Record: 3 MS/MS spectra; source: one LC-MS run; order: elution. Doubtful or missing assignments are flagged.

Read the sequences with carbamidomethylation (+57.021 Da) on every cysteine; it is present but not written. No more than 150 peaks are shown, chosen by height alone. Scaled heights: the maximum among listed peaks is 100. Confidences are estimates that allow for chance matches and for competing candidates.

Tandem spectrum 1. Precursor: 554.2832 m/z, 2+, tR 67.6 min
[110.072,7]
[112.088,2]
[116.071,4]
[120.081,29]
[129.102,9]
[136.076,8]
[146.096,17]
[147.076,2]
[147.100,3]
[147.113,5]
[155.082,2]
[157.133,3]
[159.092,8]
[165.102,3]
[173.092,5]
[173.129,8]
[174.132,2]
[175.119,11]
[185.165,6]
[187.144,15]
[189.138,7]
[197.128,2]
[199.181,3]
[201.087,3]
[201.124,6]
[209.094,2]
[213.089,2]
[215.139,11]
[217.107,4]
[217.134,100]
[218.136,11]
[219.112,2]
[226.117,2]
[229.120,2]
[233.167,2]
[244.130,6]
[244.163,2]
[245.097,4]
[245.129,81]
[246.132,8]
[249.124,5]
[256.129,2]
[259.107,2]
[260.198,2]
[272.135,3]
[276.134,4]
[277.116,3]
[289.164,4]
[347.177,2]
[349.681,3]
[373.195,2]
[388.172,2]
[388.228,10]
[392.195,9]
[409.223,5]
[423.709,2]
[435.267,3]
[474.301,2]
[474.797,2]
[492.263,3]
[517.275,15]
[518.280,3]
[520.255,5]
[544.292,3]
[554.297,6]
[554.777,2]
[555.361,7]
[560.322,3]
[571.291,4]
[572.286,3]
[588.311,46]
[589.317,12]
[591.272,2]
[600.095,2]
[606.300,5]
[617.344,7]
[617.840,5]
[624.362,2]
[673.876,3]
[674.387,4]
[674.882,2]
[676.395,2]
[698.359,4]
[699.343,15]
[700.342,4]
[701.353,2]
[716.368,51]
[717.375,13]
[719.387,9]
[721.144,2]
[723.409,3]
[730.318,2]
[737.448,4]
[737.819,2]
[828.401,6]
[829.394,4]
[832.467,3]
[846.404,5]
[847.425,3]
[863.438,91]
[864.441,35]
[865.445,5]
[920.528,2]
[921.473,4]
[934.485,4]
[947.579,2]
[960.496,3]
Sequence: [Delta:H(2)C(2)]-FAFQAEVNR 80%; else something unlisted 20%
Fragment assignments:
| m/z | ion |
|---|---|
| 112.088 | imm R-NH3 |
| 120.081 | imm F |
| 146.096 | a1 |
| 147.100 | a1 iso1 |
| 173.092 | AE-CO internal |
| 175.119 | y1 |
| 201.087 | AE internal |
| 201.124 | EV-CO internal |
| 217.134 | a2 |
| 218.136 | a2 iso1 |
| 219.112 | AF internal |
| 229.120 | EV internal |
| 245.129 | b2 |
| 246.132 | b2 iso1 |
| 272.135 | y2-NH3 |
| 276.134 | FQ internal |
| 289.164 | y2 |
| 349.681 | y6-H2O^2 |
| 388.228 | y3 |
| 392.195 | b3 |
| 423.709 | y7-NH3^2 |
| 492.263 | a4 |
| 517.275 | y4 |
| 518.280 | y4 iso1 |
| 520.255 | b4 |
| 571.291 | y5-NH3 |
| 588.311 | y5 |
| 589.317 | y5 iso1 |
| 698.359 | y6-H2O |
| 699.343 | y6-NH3 |
| 700.342 | y6-NH3 iso1 |
| 716.368 | y6 |
| 717.375 | y6 iso1 |
| 846.404 | y7-NH3 |
| 863.438 | y7 |
| 864.441 | y7 iso1 |
| 865.445 | y7 iso2 |
| 934.485 | y8 |

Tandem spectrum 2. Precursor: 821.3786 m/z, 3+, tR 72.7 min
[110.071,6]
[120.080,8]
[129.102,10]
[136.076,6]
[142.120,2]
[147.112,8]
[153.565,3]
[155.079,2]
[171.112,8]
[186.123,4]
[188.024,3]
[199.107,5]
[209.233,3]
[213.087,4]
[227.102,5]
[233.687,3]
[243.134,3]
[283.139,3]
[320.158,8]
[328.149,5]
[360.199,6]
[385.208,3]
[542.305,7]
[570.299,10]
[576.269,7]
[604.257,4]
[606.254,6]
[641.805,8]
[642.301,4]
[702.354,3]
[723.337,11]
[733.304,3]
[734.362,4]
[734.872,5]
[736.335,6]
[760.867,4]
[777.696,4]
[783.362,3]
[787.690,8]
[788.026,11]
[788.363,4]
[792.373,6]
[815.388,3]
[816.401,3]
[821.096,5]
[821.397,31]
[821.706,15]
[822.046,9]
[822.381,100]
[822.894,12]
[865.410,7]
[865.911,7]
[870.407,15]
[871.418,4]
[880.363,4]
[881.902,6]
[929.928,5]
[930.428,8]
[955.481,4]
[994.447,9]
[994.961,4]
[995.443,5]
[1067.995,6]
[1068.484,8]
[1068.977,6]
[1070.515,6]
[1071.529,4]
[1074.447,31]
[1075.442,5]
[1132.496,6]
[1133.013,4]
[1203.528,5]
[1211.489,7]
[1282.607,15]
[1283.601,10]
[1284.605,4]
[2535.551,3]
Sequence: TPEFEEFN[Deamidated]GKPDSLFFTDGQR 99%
PTMs: deamidation on N8; Backbone bonds with an ion: 14 of 20; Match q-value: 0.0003; Organism: Mus musculus
Fragment assignments:
| m/z | ion |
|---|---|
| 120.080 | imm F |
| 171.112 | a2 |
| 186.123 | GK internal |
| 199.107 | b2 |
| 213.087 | PD internal |
| 227.102 | PE internal |
| 328.149 | b3 |
| 360.199 | y3 |
| 576.269 | y5 |
| 604.257 | b5 |
| 641.805 | y11^2 |
| 642.301 | y11^2 iso1 |
| 723.337 | y6 |
| 733.304 | b6 |
| 734.362 | y13^2 |
| 783.362 | y14-NH3^2 |
| 787.690 | y20^3 |
| 788.026 | y20^3 iso1 |
| 788.363 | y20^3 iso2 |
| 865.410 | y15^2 |
| 865.911 | y15^2 iso1 |
| 870.407 | y7 |
| 871.418 | y7 iso1 |
| 880.363 | b7 |
| 929.928 | y16^2 |
| 930.428 | y16^2 iso1 |
| 994.447 | b17^2 |
| 1067.995 | y18^2 |
| 1070.515 | y9 |
| 1132.496 | y19^2 |
| 1282.607 | y11 |
| 1283.601 | y11 iso1 |
| 1284.605 | y11 iso2 |

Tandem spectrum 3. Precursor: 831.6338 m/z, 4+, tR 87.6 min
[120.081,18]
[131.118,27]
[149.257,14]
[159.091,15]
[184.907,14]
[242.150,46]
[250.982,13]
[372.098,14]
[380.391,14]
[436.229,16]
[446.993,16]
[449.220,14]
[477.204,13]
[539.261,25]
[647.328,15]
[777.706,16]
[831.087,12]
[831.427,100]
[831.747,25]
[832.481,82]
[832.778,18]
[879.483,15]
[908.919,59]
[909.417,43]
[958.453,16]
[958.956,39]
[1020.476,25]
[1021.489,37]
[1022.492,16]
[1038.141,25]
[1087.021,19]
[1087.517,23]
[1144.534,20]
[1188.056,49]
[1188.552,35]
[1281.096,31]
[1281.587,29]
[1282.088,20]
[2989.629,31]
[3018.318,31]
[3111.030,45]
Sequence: LQMNFEWSDGSLVSFTHWHPFEPN[Deamidated]NFR 30%; else something unlisted 70%
Fragment assignments:
| m/z | ion |
|---|---|
| 120.081 | imm F |
| 159.091 | imm W |
| 242.150 | b2 |
| 436.229 | y3 |
| 908.919 | y14^2 |
| 909.417 | y14^2 iso1 |
| 958.453 | y15^2 |
| 1021.489 | y8 |
| 1022.492 | y8 iso1 |
| 1087.021 | y18^2 |
| 1087.517 | y18^2 iso1 |
| 1144.534 | y19^2 |
| 1188.056 | y20^2 |
| 1188.552 | y20^2 iso1 |
| 1281.096 | y21^2 |
| 1281.587 | y21^2 iso1 |
| 1282.088 | y21^2 iso2 |

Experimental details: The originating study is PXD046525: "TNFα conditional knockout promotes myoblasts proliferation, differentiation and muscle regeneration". The sample was prepared from Mus musculus. Sample details: material: primary myoblasts; genotype: floxed control (Tnf flox); time: 2 days differentiation; extract: cytoplasmic protein fraction. Digest: trypsin. Instrument used: Orbitrap Exploris 480. Fragmentation used: HCD.